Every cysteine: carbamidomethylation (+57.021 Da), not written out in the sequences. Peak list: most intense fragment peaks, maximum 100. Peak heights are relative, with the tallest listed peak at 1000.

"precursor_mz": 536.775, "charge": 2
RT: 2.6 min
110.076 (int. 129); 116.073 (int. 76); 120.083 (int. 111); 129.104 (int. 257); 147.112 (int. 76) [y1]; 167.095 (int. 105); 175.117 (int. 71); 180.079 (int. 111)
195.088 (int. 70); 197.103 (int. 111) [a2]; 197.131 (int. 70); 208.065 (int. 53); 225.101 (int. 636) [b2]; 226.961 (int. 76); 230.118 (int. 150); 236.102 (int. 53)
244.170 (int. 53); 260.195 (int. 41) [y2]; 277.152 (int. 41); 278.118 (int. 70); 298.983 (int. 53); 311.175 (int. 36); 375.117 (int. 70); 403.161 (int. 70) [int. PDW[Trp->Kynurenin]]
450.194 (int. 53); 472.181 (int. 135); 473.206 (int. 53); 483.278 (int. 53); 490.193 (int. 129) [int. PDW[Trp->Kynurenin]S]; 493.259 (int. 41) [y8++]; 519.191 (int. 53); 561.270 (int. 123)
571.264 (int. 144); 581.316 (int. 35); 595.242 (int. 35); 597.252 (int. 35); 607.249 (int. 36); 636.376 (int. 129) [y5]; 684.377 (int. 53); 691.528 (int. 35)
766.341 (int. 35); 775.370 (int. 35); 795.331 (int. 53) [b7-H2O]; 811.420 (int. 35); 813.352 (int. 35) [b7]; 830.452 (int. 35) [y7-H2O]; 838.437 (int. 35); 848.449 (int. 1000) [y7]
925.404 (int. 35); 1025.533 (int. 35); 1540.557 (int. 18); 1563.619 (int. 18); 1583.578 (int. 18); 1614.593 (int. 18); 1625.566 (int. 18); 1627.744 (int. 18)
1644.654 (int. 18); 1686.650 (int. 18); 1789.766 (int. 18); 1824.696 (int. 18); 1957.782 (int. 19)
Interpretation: SHPDW[Trp->Kynurenin]SVLK
Posterior probability: 85%
Other possibilities: none
Elemental formula: C48H73N13O15
Monoisotopic mass: 1071.5349 Da
Explained intensity: 45%
Precursor neutral mass: 1071.535 Da

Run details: Digestion of the proteins employed trypsin. The spectra were recorded on TripleTOF 5600.